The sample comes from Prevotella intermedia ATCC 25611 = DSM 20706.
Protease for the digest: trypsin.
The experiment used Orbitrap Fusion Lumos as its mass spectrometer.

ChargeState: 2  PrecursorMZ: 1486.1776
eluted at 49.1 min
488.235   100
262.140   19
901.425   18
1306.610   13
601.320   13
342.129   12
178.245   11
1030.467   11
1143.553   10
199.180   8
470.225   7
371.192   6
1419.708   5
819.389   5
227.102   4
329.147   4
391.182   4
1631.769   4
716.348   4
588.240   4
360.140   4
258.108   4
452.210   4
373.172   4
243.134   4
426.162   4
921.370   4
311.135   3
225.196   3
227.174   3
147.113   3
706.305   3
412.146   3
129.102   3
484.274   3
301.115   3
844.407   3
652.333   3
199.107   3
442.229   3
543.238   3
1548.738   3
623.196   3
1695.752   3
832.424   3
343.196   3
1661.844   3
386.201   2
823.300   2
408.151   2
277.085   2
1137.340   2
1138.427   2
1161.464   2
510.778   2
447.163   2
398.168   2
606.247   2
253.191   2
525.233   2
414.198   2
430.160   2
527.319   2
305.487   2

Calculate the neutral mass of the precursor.
With 1.00728 as the proton mass, (m/z − 1.00728) × 2 = 2970.341 Da.

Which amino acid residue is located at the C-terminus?
Lysine (K)

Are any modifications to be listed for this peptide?
Affirmative: oxidation on M13.

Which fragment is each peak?
147.113 -> y1, 262.140 -> y2, 391.182 -> y3, 488.235 -> y4, 601.320 -> y5, 716.348 -> y6, 844.407 -> y7, 901.425 -> y8, 1030.467 -> y9, 1143.553 -> y10, 1306.610 -> y11, 1419.708 -> y12, 1548.738 -> y13, 1695.752 -> y14, 227.174 -> b2, 484.274 -> b5, 832.424 -> b8, 129.102 -> y1-H2O, 373.172 -> y3-H2O, 470.225 -> y4-H2O, 1631.769 -> y14-CH4SO, 652.333 -> b7-NH3, 199.180 -> a2, 199.107 -> int. PE-CO, 227.102 -> int. PE, 243.134 -> int. IE, 258.108 -> int. EGA, 277.085 -> int. M[Oxidation]E, 301.115 -> int. GQD, 329.147 -> int. EGAA, 342.129 -> int. PED, 371.192 -> int. IEGA, 414.198 -> int. GQDI, 430.160 -> int. EGQD

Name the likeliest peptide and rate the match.
LIEGAANYDDDVM[Oxidation]ELYLEGQDIPEDK (99%)